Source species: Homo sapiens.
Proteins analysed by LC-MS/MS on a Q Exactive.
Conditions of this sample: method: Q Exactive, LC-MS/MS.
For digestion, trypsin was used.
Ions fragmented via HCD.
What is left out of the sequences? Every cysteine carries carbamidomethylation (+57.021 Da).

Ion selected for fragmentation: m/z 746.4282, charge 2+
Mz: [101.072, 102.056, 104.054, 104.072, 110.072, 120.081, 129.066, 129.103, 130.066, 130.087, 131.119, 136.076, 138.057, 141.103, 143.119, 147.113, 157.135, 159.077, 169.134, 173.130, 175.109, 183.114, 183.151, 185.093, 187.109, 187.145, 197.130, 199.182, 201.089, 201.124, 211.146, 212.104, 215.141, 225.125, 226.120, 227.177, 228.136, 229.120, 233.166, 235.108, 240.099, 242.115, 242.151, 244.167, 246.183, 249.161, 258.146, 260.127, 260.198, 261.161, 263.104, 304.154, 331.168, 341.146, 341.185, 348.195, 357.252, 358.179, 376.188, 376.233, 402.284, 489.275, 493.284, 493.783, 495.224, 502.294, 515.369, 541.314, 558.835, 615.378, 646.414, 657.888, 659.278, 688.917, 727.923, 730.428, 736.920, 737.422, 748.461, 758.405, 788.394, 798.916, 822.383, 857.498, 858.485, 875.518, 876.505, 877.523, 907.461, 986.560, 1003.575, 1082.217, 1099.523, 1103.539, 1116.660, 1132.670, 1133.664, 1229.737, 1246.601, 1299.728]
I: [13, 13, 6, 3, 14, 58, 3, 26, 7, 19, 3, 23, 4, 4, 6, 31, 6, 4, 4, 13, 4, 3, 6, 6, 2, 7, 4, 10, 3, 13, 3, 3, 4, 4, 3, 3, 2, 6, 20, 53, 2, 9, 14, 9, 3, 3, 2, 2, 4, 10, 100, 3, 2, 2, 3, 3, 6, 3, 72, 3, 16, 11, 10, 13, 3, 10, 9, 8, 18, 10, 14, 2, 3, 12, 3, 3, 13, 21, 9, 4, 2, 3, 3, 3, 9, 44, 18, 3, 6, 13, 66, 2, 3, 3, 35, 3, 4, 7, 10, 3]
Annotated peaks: imm Q 101.072, imm M 104.054, imm F 120.081, y1-18 129.103, y1-17 130.087, y1 147.113, LL-28 internal 199.182, LL internal 227.177, FL-28 internal 233.166, a2 235.108, LQ internal 242.151, y2 246.183, FL internal 261.161, b2 263.104, a3 348.195, b3-18 358.179, b3 376.188, y3 402.284, b4 489.275, y8-18^2 493.284, y8-17^2 493.783, y8^2 502.294, y4 515.369, y9^2 558.835, y10^2 615.378, y5 646.414, y11^2 688.917, y6-17 730.428, parent-18^2 737.422, y7-18 857.498, y7-17 858.485, y7 875.518, y8-17 986.560, y8 1003.575, y9 1116.660, y10 1229.737
Plausible peptides:
1) DFLLQQTMLRVK (confident)
Modifications: none; Precursor error: +9.3 ppm; Protein's organism: Homo sapiens; Order taken from the database: Q6-T7